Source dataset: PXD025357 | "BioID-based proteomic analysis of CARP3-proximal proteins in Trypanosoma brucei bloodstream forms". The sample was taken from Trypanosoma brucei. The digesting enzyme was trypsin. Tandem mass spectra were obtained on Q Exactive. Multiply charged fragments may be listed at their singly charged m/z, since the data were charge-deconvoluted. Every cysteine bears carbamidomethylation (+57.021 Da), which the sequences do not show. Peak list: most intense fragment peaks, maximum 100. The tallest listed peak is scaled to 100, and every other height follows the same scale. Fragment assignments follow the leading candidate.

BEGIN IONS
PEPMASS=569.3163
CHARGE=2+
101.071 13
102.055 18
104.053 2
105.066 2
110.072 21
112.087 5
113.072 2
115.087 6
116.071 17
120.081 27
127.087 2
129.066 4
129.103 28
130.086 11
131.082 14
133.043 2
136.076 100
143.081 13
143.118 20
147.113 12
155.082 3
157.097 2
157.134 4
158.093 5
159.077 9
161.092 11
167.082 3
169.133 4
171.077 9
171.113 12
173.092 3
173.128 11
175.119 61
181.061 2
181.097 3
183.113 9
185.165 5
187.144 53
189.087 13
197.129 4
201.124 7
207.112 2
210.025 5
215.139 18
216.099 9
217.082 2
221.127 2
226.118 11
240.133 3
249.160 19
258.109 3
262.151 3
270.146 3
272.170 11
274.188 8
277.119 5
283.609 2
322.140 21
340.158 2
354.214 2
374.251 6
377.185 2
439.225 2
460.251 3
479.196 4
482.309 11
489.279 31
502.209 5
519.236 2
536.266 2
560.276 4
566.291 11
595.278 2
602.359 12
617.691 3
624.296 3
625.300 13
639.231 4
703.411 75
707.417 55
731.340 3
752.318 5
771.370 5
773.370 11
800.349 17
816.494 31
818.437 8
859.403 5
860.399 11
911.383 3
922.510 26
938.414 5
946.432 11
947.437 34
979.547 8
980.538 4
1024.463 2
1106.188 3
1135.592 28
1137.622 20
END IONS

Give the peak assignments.
175.119 y1; 374.251 y3; 489.279 y4; 602.359 y5; 703.411 y6; 816.494 y7; 159.077 b2; 322.140 b3; 158.093 y1-NH3; 131.082 a2; 1137.622 parent; 112.087 Imm-R-NH3; 136.076 Imm-Y

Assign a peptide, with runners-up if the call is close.
SAYITLDAKR
Posterior probability: 0.99